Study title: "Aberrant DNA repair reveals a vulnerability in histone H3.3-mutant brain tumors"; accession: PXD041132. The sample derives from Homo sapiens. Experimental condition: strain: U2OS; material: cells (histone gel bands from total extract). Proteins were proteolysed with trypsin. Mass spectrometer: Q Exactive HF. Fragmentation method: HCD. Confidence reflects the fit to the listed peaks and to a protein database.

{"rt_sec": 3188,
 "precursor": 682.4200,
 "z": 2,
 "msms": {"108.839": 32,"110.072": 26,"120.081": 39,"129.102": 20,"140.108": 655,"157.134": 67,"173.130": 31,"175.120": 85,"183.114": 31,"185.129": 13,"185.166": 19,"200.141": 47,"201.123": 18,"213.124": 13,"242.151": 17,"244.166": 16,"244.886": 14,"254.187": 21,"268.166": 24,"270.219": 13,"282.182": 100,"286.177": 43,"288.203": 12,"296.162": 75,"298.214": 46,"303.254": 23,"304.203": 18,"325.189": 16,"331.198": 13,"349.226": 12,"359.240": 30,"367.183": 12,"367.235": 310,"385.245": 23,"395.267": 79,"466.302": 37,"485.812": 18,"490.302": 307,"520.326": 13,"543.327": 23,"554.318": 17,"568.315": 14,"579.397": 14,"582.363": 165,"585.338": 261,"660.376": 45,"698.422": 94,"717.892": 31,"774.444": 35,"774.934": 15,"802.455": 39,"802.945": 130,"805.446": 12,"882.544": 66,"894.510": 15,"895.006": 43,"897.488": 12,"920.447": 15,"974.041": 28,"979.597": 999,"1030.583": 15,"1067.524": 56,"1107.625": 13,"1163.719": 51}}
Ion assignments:
y1 +R: 175.120
y2 +I: 288.203
y3 +A: 359.240
y5 +PE: 585.338
y6 +I: 698.422
y7 +K[+56.0262]: 882.544
y8 +P: 979.597
y8 2+: 490.302
y9 +K[+56.0262]: 1163.719
y9 2+: 582.363
b2 +VT: 201.123
b3 +K[+56.0262]: 385.245
y5-NH3: 568.315
b2-H2O: 183.114
b3-H2O: 367.235
a2: 173.130
internal-AI-CO: 157.134
internal-AI: 185.129
internal-K[+56.0262]P-CO: 254.187
internal-TK[+56.0262]-H2O: 268.166
internal-K[+56.0262]I-CO: 270.219
internal-K[+56.0262]P: 282.182
internal-TK[+56.0262]: 286.177
internal-K[+56.0262]I: 298.214
internal-PK[+56.0262]I: 395.267
internal-K[+56.0262]PK[+56.0262]: 466.302
Top candidate: VTK[+56.0262]PK[+56.0262]IPEAIR (confidence 90%)
Mods: propionylation on K3 and propionylation on K5 | Chemical formula: C63H110N16O17 | Calculated mass: 1362.8235 Da | Backbone bonds with an ion: 8 of 10 | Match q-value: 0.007